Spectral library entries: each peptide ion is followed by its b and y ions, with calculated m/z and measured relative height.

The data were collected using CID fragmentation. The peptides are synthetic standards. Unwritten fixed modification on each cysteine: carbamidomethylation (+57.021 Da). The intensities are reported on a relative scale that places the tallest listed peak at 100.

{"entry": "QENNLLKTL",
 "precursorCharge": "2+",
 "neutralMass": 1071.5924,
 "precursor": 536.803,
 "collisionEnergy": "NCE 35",
 "mz_array": [233.150, 258.108, 294.210, 351.231, 361.245, 372.151, 408.253, 420.732, 471.256, 474.329, 486.194, 587.413, 599.278, 701.456, 712.362, 815.499, 840.457, 941.505, 944.541],
 "intensity_array": [67, 8, 1, 1, 100, 2, 2, 4, 49, 53, 3, 13, 10, 7, 40, 21, 47, 5, 2],
 "label": ["y2", "b2", "y5²⁺", "y6²⁺", "y3", "b3", "y7²⁺", "b7²⁺", "b8²⁺", "y4", "b4", "y5", "b5", "y6", "b6", "y7", "b7", "b8", "y8"]}

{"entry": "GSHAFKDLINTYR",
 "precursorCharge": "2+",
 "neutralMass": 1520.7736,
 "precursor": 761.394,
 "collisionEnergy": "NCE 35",
 "mz_array": [282.120, 338.182, 353.157, 372.177, 390.224, 439.230, 485.261, 500.225, 511.785, 542.283, 553.273, 585.319, 620.838, 628.320, 666.357, 674.338, 689.367, 732.883, 743.347, 779.441, 856.431, 894.468, 969.515, 1022.563, 1083.558, 1169.631, 1184.606, 1240.668, 1347.669, 1377.727],
 "intensity_array": [18, 7, 33, 1, 1, 9, 2, 47, 2, 1, 30, 3, 11, 15, 28, 5, 94, 17, 74, 55, 14, 100, 19, 78, 6, 92, 4, 46, 6, 1],
 "label": ["b3", "y2", "b4", "b7²⁺", "y6²⁺", "y3", "b9²⁺", "b5", "y8²⁺", "b10²⁺", "y4", "y9²⁺", "y10²⁺", "b6", "y5", "b12²⁺", "y11²⁺", "y12²⁺", "b7", "y6", "b8", "y7", "b9", "y8", "b10", "y9", "b11", "y10", "b12", "y11"]}

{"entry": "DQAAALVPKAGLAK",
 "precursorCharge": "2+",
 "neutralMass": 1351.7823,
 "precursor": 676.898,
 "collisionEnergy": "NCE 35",
 "mz_array": [218.150, 244.093, 315.130, 331.234, 386.167, 388.255, 392.258, 448.800, 457.204, 459.293, 483.274, 484.319, 519.837, 555.356, 568.327, 570.288, 587.388, 603.846, 619.385, 669.357, 684.440, 766.409, 783.509, 894.504, 896.593, 965.541, 967.630, 1022.563, 1038.667, 1109.704, 1135.647, 1206.684],
 "intensity_array": [1, 13, 20, 1, 11, 3, 1, 1, 18, 7, 1, 4, 19, 25, 2, 32, 3, 1, 26, 13, 100, 1, 80, 1, 73, 1, 58, 1, 25, 14, 2, 2],
 "label": ["y2", "b2", "b3", "y3", "b4", "y4", "y8²⁺", "y9²⁺", "b5", "y5", "b10²⁺", "y10²⁺", "y11²⁺", "y12²⁺", "b12²⁺", "b6", "y6", "b13²⁺", "y13²⁺", "b7", "y7", "b8", "y8", "b9", "y9", "b10", "y10", "b11", "y11", "y12", "b12", "b13"]}

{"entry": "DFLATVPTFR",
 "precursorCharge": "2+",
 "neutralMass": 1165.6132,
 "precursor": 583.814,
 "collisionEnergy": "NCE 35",
 "mz_array": [175.119, 263.103, 322.187, 376.187, 396.224, 423.235, 447.224, 452.766, 520.288, 526.300, 548.271, 619.356, 647.340, 720.404, 744.393, 791.441, 845.440, 904.525, 992.509],
 "intensity_array": [1, 17, 1, 27, 1, 1, 28, 10, 100, 1, 20, 31, 38, 53, 1, 40, 1, 13, 1],
 "label": ["y1", "b2", "y2", "b3", "y7²⁺", "y3", "b4", "y8²⁺", "y4", "y9²⁺", "b5", "y5", "b6", "y6", "b7", "y7", "b8", "y8", "b9"]}

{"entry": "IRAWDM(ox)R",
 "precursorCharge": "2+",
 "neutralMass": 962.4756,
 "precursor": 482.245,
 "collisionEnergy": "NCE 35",
 "mz_array": [175.119, 264.158, 270.192, 312.134, 322.154, 341.230, 395.189, 425.703, 437.181, 527.309, 623.261, 642.336, 694.298, 789.371, 850.399],
 "intensity_array": [1, 1, 1, 1, 53, 1, 1, 1, 2, 1, 1, 100, 3, 1, 1],
 "label": ["y1", "b4²⁺", "b2", "y4²⁺", "y2", "b3", "b6²⁺", "y6²⁺", "y3", "b4", "y4", "b5", "y5", "b6", "y6"]}

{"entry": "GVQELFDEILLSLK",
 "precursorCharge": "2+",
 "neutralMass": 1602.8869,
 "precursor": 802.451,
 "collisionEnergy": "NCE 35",
 "mz_array": [260.197, 285.156, 347.229, 408.265, 414.198, 460.313, 527.282, 539.313, 573.397, 660.376, 674.351, 686.481, 724.406, 773.940, 789.378, 815.524, 918.420, 930.551, 1031.504, 1077.619, 1144.589, 1190.703, 1257.672, 1319.746, 1344.705, 1447.804, 1457.789],
 "intensity_array": [5, 3, 15, 1, 9, 12, 26, 3, 14, 2, 38, 15, 24, 100, 8, 4, 9, 63, 13, 93, 11, 10, 22, 8, 5, 1, 9],
 "label": ["y2", "b3", "y3", "y7²⁺", "b4", "y4", "b5", "y9²⁺", "y5", "y11²⁺", "b6", "y6", "y12²⁺", "y13²⁺", "b7", "y7", "b8", "y8", "b9", "y9", "b10", "y10", "b11", "y11", "b12", "y12", "b13"]}

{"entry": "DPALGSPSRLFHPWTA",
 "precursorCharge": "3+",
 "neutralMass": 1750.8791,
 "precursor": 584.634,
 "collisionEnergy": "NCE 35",
 "mz_array": [191.103, 213.087, 284.124, 377.182, 397.208, 436.227, 441.227, 454.230, 474.235, 514.277, 541.262, 571.304, 606.320, 611.294, 638.314, 639.833, 649.836, 678.346, 688.359, 725.346, 734.888, 758.362, 770.407, 781.399, 818.933, 831.923, 871.446, 881.448, 994.532, 1027.547, 1141.600, 1211.632, 1278.659],
 "intensity_array": [1, 3, 18, 1, 15, 1, 1, 2, 6, 2, 3, 3, 2, 1, 1, 4, 3, 100, 1, 1, 28, 1, 18, 5, 1, 4, 1, 1, 1, 1, 1, 1, 1],
 "label": ["y2", "b2", "b3", "y3", "b4", "y7²⁺", "b9²⁺", "b5", "y4", "y8²⁺", "b6", "b11²⁺", "y10²⁺", "y5", "b7", "b12²⁺", "y11²⁺", "y12²⁺", "b13²⁺", "b8", "y13²⁺", "y6", "y14²⁺", "b14²⁺", "y15²⁺", "b15²⁺", "y7", "b9", "b10", "y8", "b11", "y10", "b12"]}